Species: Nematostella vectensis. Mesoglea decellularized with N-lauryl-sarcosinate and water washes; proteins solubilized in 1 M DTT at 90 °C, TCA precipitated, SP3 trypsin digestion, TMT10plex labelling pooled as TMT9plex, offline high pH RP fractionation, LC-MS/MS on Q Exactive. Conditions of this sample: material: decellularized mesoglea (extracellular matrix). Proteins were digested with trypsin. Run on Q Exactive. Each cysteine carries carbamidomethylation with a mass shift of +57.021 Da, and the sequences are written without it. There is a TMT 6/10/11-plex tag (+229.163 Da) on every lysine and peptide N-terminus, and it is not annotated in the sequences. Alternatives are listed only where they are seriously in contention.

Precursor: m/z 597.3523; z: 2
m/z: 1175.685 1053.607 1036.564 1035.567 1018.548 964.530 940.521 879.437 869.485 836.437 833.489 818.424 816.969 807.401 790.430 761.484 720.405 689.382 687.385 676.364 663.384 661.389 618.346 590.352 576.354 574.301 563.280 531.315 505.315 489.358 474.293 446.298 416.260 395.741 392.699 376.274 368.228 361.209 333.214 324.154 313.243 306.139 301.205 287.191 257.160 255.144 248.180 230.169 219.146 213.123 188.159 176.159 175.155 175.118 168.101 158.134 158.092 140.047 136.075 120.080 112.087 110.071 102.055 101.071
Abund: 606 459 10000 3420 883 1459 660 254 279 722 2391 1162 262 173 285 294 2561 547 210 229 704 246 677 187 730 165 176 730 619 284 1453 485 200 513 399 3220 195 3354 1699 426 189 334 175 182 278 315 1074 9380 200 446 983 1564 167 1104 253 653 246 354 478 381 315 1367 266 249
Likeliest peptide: MLGSAEK, confident, 99%
Mods: only the fixed ones
Chemical formula: C46[13C]8H94N10[15N]2O15S
Mass error: +0.8 ppm
Bond coverage: 6 of 6
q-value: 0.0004
Observed mass: 1192.690 Da
Order not shown by the fragments: none
Peak identities: 102.055 = imm. E, 230.169 = whole tag, 333.214 = a1, 361.209 = b1, 376.274 = y1, 446.298 = a2, 474.293 = b2, 505.315 = y2, 531.315 = b3, 576.354 = y3, 590.352 = a4, 618.346 = b4, 661.389 = a5, 663.384 = y4, 689.382 = b5, 720.405 = y5, 790.430 = a6, 818.424 = b6, 833.489 = y6